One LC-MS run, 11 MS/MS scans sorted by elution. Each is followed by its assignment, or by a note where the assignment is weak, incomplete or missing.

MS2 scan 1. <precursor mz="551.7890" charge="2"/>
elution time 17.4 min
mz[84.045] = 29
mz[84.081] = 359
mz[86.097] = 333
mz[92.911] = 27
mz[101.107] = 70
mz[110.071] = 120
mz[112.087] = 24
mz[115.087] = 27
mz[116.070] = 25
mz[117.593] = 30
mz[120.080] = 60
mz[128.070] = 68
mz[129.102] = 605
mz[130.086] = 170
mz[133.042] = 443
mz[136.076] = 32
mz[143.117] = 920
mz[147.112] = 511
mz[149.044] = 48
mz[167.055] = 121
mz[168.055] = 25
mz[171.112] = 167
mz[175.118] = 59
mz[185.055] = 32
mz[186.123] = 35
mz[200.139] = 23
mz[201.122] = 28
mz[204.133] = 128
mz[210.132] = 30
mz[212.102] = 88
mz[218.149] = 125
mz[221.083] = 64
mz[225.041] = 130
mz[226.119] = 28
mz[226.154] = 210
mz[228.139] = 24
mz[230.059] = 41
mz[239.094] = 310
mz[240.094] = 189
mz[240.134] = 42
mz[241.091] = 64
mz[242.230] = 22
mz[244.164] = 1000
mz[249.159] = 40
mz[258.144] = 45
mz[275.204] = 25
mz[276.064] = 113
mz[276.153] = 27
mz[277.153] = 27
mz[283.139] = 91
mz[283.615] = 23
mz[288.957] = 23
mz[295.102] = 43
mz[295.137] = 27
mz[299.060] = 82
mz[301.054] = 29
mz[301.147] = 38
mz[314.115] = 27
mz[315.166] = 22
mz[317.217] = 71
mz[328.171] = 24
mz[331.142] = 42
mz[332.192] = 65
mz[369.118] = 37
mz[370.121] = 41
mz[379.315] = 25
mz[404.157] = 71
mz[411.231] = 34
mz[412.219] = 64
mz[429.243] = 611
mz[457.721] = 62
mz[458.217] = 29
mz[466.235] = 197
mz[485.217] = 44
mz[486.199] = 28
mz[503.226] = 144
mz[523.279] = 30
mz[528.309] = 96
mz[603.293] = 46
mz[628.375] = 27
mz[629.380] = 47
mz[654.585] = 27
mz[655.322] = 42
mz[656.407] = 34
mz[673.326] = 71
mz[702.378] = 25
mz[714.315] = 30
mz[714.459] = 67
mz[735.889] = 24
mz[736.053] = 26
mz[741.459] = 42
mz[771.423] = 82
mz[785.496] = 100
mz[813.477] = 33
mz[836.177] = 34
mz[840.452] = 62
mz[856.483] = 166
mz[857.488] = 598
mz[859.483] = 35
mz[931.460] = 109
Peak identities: 84.081 (Imm-K-17), 86.097 (Imm-L/I), 101.107 (Imm-K), 129.102 (y_1-18), 130.086 (y_1-17), 133.042 (Imm-C(cam)), 143.117 (a_2), 147.112 (y_1), 171.112 (b_2), 200.139 (y_2-18), 201.122 (y_2-17), 218.149 (y_2), 283.139 (internal-PNA), 315.166 (y_3-17), 331.142 (b_3), 332.192 (y_3), 404.157 (internal-C[+57.0215]DK), 411.231 (y_4-18), 412.219 (y_4-17), 429.243 (y_4), 457.721 (y_8-17^2+), 466.235 (y_8^2+), 503.226 (internal-C[+57.0215]DKV), 528.309 (y_5), 655.322 (b_6-18), 656.407 (y_6), 673.326 (b_6), 771.423 (y_7), 931.460 (y_8)
Candidate peptides:
1. GIC[+57.0215]DKVPNAK with an M+1 precursor 0.99

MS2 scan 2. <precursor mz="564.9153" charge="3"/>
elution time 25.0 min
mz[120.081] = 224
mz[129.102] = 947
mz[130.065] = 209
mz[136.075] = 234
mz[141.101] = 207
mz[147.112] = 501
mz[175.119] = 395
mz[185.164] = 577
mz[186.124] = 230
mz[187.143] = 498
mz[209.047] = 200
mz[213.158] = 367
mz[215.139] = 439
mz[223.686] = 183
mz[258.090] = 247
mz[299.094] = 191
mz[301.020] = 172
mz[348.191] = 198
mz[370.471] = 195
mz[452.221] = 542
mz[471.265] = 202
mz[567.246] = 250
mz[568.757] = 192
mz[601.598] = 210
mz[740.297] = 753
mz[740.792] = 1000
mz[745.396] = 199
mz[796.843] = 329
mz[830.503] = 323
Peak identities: 120.081 (Imm-F), 175.119 (y_1), 185.164 (a_2), 213.158 (b_2), 452.221 (y_7^2+), 567.246 (y_9^2+), 740.297 (y_12^2+), 796.843 (y_13^2+)
Candidate peptides:
1. VLAC[+57.0215]DDDGRFAHC[+57.0215]R with an M+1 precursor 0.90

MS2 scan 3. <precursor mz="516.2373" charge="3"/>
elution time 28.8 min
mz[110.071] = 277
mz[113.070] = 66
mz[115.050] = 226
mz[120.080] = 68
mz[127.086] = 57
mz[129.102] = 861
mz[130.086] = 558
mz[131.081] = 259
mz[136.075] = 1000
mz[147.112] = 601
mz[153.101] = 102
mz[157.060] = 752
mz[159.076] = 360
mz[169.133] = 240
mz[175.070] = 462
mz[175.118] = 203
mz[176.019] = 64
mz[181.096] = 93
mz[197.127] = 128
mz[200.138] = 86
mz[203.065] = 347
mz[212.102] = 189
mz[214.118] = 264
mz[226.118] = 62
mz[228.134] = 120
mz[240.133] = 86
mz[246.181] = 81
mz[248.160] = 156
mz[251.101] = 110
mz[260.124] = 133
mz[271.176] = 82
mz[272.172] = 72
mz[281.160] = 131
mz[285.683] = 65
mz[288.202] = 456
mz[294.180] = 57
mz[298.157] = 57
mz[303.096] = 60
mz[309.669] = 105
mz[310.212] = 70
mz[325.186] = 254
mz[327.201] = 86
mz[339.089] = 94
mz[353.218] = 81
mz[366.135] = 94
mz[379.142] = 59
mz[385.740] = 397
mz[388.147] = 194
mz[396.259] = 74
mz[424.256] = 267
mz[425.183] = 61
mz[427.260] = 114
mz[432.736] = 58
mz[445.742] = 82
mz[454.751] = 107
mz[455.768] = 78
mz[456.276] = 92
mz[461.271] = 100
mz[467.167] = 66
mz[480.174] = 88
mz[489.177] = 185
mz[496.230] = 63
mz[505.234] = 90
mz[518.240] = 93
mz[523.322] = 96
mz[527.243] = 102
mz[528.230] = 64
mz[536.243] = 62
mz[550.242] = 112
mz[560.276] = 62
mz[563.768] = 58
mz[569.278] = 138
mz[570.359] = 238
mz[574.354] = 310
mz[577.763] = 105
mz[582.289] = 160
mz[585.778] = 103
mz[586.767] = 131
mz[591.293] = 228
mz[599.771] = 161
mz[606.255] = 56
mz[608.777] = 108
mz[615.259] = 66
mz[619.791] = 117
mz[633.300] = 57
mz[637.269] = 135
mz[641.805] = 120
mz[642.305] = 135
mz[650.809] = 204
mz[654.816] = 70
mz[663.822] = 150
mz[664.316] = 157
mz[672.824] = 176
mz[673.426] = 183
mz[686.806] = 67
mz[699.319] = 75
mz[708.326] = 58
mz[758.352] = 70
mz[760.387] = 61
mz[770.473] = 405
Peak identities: 129.102 (y_1-18), 130.086 (y_1-17), 136.075 (Imm-Y), 147.112 (y_1), 175.070 (a_2), 203.065 (b_2), 246.181 (y_2), 285.683 (y_5^2+), 325.186 (internal-PNL), 327.201 (internal-NLV), 424.256 (internal-PNLV), 427.260 (y_8-17^2+), 456.276 (y_4-17), 480.174 (b_9-18^2+), 489.177 (b_9^2+), 570.359 (y_5), 582.289 (y_11-18^2+), 591.293 (y_11^2+), 663.822 (y_12-18^2+), 664.316 (y_12-17^2+), 672.824 (y_12^2+)
Candidate peptides:
1. SDYGTDTAKPNLVK + a calcium ion in place of two protons (+37.947 Da) (site open) 0.40

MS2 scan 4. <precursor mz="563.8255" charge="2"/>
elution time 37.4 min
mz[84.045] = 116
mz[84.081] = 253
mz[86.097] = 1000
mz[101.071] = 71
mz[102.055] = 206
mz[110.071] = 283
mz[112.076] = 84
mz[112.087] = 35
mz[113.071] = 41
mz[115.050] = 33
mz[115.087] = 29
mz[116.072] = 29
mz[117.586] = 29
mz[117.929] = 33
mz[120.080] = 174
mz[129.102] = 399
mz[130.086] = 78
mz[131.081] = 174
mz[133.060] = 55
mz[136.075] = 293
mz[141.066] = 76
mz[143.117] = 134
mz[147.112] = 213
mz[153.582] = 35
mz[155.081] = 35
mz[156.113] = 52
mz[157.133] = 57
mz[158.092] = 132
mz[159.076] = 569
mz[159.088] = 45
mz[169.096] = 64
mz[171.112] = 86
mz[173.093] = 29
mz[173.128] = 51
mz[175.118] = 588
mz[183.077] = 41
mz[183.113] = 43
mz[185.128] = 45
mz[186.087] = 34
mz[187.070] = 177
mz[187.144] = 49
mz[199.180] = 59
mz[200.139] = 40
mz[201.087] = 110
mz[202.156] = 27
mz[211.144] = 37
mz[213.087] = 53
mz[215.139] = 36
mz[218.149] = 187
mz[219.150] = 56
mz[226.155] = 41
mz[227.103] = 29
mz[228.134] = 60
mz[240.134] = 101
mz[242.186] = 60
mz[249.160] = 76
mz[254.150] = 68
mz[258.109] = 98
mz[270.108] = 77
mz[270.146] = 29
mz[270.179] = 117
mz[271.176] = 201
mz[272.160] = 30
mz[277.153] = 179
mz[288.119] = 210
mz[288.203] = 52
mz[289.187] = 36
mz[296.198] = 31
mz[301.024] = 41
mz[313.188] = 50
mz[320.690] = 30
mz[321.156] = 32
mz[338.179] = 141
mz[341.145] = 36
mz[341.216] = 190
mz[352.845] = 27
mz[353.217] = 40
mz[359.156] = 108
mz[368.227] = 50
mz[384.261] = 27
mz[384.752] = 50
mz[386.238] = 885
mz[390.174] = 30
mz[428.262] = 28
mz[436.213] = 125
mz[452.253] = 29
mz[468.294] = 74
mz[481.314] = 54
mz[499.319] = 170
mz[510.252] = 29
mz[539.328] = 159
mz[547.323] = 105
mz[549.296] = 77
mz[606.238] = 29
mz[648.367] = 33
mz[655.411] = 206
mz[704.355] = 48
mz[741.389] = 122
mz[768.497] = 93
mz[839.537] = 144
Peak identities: 84.045 (Imm-E-18), 84.081 (Imm-K-17), 86.097 (Imm-L/I), 102.055 (Imm-E), 129.102 (y_1-18), 130.086 (y_1-17), 131.081 (a_2), 141.066 (b_2-18), 147.112 (y_1), 159.076 (b_2), 200.139 (y_2-18), 218.149 (y_2), 219.150 (y_2 isotope), 240.134 (internal-PAA), 258.109 (internal-GEA), 270.108 (b_3-18), 271.176 (y_3-18), 272.160 (y_3-17), 288.119 (b_3), 289.187 (y_3), 341.145 (b_4-18), 341.216 (internal-ALK[+27.9949]), 353.217 (internal-IPAA), 359.156 (b_4), 368.227 (y_4-18), 384.752 (y_7^2+), 386.238 (y_4), 499.319 (y_5), 655.411 (y_6), 768.497 (y_7), 839.537 (y_8)
Candidate peptides:
1. TGEALK[+27.9949]IPAAK 0.90

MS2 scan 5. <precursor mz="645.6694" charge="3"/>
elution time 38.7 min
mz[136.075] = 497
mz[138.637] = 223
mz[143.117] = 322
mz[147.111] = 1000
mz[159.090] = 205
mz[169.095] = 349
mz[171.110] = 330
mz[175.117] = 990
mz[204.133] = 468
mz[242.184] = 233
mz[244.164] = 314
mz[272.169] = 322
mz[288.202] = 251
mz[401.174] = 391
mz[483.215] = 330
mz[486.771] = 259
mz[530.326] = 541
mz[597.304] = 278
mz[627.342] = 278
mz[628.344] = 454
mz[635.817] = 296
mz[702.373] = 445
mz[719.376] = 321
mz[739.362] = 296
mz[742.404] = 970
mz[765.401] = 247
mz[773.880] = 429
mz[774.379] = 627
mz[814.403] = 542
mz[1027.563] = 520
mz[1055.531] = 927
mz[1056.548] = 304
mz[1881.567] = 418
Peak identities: 147.111 (y_1), 242.184 (y_2-18), 401.174 (b_3), 483.215 (internal-PDAAQ), 530.326 (y_5), 627.342 (y_6-18), 628.344 (y_6-18 isotope), 739.362 (b_7-18), 742.404 (y_7), 773.880 (b_15^2+), 774.379 (b_15^2+ isotope), 814.403 (b_8), 1055.531 (b_10)
Candidate peptides:
1. REDAIATGLQHPDAAQLK with an M+1 precursor 0.75

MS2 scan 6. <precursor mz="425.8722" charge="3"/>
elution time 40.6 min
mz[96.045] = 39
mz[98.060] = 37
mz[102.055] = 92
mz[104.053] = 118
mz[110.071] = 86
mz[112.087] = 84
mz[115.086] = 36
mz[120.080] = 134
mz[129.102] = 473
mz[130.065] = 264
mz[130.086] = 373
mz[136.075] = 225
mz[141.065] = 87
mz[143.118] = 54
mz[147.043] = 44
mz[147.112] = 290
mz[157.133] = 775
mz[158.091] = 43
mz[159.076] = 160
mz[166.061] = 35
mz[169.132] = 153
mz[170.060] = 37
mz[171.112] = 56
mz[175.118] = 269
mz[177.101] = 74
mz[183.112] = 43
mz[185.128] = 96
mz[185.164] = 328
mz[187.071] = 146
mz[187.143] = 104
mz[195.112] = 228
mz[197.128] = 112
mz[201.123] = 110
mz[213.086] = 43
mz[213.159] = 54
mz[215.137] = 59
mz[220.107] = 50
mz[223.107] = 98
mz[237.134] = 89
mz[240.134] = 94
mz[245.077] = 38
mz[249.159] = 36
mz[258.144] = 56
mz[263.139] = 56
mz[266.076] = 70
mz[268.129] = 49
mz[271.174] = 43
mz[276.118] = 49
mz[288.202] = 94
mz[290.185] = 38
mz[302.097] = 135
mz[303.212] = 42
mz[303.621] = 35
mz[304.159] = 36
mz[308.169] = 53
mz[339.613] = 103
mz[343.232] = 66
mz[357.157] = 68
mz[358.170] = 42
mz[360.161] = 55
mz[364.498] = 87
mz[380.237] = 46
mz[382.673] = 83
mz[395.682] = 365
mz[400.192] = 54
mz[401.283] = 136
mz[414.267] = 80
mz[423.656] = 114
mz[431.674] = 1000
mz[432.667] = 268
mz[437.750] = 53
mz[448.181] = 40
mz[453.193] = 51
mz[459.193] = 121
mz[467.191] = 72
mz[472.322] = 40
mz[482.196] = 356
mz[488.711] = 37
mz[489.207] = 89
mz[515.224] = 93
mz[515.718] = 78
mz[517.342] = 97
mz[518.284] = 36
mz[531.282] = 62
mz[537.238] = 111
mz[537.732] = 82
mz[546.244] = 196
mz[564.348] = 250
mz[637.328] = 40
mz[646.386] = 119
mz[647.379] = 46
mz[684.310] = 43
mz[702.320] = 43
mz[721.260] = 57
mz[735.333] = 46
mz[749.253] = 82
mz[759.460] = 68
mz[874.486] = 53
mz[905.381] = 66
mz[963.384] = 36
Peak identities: 129.102 (y_1-18), 130.086 (y_1-17), 147.112 (y_1), 157.133 (a_2), 185.128 (b_2), 343.232 (y_3), 364.498 (y_10^3+), 414.267 (y_4), 448.181 (y_8^2+), 488.711 (y_9-18^2+), 489.207 (y_9-17^2+), 537.238 (y_10-18^2+), 537.732 (y_10-17^2+), 546.244 (y_10^2+), 735.333 (y_7)
Candidate peptides:
1. ALPVC[+57.0215]PADAPVK with a calcium ion in place of two protons (+37.947 Da) (unlocalised) 0.90

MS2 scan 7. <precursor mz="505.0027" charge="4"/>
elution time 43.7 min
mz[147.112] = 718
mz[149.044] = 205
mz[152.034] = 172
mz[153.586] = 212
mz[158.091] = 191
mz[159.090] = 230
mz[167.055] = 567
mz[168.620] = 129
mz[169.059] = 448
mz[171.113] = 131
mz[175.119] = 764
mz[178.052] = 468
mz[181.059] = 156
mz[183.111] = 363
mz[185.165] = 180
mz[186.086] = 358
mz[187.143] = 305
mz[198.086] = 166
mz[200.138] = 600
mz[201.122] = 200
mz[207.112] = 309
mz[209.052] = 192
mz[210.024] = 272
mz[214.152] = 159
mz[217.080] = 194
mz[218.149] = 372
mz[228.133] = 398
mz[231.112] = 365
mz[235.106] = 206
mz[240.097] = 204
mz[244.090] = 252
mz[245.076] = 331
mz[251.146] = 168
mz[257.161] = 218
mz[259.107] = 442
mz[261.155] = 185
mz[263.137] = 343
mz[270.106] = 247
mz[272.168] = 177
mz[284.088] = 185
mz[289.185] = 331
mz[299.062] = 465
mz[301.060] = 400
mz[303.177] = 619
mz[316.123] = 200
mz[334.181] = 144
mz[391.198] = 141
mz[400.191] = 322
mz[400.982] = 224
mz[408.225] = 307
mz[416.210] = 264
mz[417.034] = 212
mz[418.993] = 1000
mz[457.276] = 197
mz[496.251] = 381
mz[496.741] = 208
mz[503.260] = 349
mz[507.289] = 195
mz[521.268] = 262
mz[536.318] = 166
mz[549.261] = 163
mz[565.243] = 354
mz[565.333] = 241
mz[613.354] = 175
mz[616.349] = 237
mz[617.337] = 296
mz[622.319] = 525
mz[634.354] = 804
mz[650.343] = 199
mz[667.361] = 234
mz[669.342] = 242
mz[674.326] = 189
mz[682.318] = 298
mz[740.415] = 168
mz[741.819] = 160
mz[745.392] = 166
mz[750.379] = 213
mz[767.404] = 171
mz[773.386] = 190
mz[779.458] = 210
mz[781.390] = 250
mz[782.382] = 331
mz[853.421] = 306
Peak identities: 147.112 (y_1), 257.161 (b_2), 261.155 (y_2), 334.181 (y_5^2+), 391.198 (y_3-17), 408.225 (y_3), 503.260 (b_4-18), 521.268 (b_4), 536.318 (y_4), 616.349 (b_5-18), 617.337 (b_5-17), 634.354 (b_5), 650.343 (y_5-17), 667.361 (y_5), 682.318 (y_12-18^2+), 782.382 (y_6), 853.421 (y_7)
Candidate peptides:
1. KQYTLVGQDEADMKFNK with an M+2 precursor 0.99

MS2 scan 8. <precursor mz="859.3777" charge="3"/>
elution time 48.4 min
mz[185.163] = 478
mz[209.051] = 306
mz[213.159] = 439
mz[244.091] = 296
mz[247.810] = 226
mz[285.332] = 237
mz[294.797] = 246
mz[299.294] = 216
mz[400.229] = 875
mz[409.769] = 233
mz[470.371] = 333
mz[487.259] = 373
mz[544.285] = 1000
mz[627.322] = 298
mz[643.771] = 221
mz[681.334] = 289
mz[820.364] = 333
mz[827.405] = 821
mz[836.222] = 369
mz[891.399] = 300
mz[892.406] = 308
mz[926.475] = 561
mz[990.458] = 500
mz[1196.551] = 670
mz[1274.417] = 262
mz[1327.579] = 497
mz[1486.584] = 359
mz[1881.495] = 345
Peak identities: 185.163 (a_2), 213.159 (b_2), 244.091 (internal-DQ), 400.229 (y_4), 487.259 (y_5), 544.285 (y_6), 627.322 (y_7-64), 820.364 (y_8), 891.399 (y_9), 892.406 (y_9 isotope), 990.458 (y_10), 1486.584 (b_12)
Candidate peptides:
1. IVC[+57.0215]C[+57.0215]DHELTDQDVVAEM[+15.9949]GSPAGR with an M+1 precursor 0.90

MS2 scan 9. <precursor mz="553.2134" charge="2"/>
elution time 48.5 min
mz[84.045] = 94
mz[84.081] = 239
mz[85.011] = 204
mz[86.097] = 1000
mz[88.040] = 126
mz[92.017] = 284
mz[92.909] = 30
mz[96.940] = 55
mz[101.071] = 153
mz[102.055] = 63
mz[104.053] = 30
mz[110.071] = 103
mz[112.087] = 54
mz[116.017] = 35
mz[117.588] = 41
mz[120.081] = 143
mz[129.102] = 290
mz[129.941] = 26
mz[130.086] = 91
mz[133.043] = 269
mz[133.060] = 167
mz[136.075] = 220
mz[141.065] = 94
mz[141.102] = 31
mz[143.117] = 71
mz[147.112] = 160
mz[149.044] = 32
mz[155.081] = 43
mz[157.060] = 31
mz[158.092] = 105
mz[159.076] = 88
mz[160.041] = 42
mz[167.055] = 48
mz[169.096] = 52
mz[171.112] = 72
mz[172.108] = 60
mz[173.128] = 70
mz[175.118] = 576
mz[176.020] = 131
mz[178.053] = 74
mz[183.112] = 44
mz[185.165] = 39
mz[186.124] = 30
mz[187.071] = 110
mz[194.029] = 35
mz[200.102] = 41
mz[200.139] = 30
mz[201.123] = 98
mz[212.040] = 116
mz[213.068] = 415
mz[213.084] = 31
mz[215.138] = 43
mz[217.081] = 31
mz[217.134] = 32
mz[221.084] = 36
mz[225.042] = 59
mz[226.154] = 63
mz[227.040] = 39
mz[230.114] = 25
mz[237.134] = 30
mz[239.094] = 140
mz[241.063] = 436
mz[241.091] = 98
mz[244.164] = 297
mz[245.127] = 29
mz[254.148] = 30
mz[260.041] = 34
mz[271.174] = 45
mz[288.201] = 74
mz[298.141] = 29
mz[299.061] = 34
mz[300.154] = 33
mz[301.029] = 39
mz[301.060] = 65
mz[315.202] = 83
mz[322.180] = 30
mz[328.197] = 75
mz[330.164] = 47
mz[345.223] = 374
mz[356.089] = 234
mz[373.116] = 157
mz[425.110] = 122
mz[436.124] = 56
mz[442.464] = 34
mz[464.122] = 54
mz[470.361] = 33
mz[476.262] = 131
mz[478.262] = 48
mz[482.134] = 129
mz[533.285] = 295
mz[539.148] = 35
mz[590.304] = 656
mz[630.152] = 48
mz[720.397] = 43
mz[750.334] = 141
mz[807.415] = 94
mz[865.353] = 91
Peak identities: 86.097 (Imm-L/I), 88.040 (Imm-D), 104.053 (Imm-M), 112.087 (Imm-R-17), 116.017 (a_1), 133.043 (Imm-C(cam)), 143.117 (internal-GI-28), 158.092 (y_1-17), 171.112 (internal-GI), 175.118 (y_1), 213.068 (a_2), 213.084 (internal-PD), 241.063 (b_2), 271.174 (y_2-17), 288.201 (y_2), 328.197 (y_3-17), 345.223 (y_3), 356.089 (b_3), 373.116 (internal-PDC[+57.0215]), 476.262 (y_4), 533.285 (y_5), 590.304 (y_6), 750.334 (y_7)
Candidate peptides:
1. C[+39.9949]PDC[+57.0215]GGMGIR 0.75

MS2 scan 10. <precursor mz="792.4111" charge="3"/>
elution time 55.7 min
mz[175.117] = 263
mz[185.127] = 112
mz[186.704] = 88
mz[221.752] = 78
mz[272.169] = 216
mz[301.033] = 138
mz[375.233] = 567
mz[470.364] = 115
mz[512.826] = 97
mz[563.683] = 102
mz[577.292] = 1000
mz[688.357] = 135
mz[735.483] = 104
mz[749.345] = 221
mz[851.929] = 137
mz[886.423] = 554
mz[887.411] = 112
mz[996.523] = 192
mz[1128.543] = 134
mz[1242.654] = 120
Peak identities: 175.117 (y_1), 185.127 (b_2), 688.357 (b_13^2+), 851.929 (y_16^2+), 886.423 (y_8), 996.523 (b_10), 1128.543 (y_10)
Candidate peptides:
1. LAETEKPGAVHLEIPEDVAAER with an M+1 precursor 0.90

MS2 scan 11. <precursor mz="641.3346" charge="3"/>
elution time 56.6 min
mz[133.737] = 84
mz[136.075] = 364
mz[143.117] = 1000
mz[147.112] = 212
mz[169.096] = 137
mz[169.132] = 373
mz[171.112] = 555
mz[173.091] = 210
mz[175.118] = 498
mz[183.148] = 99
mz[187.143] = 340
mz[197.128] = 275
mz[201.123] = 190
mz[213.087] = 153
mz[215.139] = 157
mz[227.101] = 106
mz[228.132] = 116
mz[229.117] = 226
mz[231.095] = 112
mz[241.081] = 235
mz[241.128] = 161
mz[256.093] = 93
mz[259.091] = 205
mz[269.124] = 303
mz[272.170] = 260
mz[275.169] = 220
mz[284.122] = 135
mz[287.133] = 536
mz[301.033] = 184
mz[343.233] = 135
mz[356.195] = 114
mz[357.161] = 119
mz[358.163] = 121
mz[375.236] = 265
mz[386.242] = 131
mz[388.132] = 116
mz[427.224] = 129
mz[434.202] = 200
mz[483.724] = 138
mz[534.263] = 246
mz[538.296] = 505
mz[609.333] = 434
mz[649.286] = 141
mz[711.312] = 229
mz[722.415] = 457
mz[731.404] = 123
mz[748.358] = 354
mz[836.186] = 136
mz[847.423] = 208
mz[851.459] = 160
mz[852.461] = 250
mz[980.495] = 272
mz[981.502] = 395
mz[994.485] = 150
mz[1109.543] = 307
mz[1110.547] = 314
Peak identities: 136.075 (Imm-Y), 175.118 (y_1), 375.236 (y_3), 388.132 (internal-EEE), 538.296 (y_4), 609.333 (y_5), 722.415 (y_6), 851.459 (y_7), 852.461 (y_7 isotope), 980.495 (y_8), 981.502 (y_8 isotope), 1109.543 (y_9), 1110.547 (y_9 isotope)
Candidate peptides:
1. YRGHKAVEEELAYSLR with an M+1 precursor 0.99

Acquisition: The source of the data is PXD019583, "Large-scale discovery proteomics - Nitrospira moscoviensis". Taxon: Nitrospira moscoviensis. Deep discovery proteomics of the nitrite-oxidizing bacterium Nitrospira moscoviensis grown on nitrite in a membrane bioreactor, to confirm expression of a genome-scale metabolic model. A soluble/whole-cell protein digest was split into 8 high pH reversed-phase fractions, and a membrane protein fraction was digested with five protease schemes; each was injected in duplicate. Experimental condition: run type: fraction series; strain: M-1; genome: NZ_CP011801.1; material: cells; medium: NOB mineral salts medium with nitrite; setting: membrane bioreactor, steady state; extract: soluble protein fraction, high pH reversed-phase fractionated; fraction: high pH fraction 3. Enzyme: trypsin. Note that the instrument was Q Exactive.